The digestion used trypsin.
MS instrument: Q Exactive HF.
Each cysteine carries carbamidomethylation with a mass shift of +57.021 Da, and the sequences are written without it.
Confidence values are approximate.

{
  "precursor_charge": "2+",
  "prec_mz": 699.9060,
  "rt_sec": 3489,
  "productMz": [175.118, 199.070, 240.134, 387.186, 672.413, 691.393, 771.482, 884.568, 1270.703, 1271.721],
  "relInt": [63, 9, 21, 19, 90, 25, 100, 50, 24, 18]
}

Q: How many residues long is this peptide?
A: 12 amino acid residues.

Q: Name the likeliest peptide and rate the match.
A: KEEQLVGQIAKR
Conf.: 0.99
Next best: none in contention

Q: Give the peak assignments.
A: 175.118 y1; 672.413 y6; 771.482 y7; 884.568 y8; 1270.703 y11; 387.186 b3; 240.134 b2-H2O; 691.393 p-NH3++

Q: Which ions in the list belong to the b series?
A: b3.

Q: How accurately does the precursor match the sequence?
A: Calc. m/z 699.9068, error -1.2 ppm.

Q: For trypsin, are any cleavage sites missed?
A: 2, C-terminal to K1 and K11.